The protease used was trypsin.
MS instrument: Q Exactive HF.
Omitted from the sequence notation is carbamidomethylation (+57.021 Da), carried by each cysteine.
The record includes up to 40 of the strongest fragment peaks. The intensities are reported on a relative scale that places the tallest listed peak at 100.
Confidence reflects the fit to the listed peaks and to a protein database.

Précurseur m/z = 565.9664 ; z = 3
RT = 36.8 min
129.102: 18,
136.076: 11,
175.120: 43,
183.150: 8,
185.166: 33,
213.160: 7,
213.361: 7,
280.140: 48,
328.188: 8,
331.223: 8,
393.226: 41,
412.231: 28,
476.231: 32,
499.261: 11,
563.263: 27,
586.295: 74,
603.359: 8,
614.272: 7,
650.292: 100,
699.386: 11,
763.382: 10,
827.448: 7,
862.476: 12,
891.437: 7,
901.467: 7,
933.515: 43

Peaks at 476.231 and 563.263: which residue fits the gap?
Observed difference: 87.032. Matching residue: serine (S). Residue mass: 87.032.

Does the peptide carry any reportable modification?
Yes, the peptide has oxidation on M15.

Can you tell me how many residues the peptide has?
Residues: 17.

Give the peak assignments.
{"y1": 175.120, "b3": 280.140, "b4": 393.226, "y4-CH4SO": 412.231, "y4": 476.231, "y5-CH4SO": 499.261, "y5": 563.263, "y6-CH4SO": 586.295, "b6": 603.359, "y6": 650.292, "y7": 763.382, "b9": 862.476, "y9": 891.437, "b10": 933.515}

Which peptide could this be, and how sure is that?
AAHLPITTGAISSPM(ox)GR, 0.99